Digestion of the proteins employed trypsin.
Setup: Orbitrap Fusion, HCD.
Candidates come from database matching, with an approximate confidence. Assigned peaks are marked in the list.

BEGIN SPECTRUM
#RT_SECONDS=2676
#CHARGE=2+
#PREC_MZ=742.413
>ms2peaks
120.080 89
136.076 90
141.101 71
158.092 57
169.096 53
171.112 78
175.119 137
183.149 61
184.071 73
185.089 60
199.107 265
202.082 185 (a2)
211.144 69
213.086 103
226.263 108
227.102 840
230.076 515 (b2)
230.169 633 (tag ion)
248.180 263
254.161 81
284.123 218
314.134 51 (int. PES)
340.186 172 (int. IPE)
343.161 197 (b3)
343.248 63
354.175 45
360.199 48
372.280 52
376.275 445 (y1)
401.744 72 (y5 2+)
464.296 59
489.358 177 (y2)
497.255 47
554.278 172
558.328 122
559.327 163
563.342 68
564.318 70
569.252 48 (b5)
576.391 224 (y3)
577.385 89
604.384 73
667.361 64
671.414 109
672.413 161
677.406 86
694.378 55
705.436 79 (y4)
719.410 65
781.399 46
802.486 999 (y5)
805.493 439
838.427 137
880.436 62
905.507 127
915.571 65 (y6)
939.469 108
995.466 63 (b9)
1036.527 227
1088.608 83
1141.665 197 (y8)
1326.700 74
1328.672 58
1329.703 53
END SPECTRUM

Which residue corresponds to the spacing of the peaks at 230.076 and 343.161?
A difference of 113.085 is observed; it matches leucine or isoleucine (L/I), residue mass 113.084.

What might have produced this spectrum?
NDIPEIPESIK[+229.1629], very strong, 99%

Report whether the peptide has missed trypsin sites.
No missed cleavages.

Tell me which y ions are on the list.
y1, y2, y3, y4, y5, y6 and y8.

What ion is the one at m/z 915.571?
The annotation at m/z 915.571 is y6, which stands for the last 6 residues (IPESIK), charge 1+.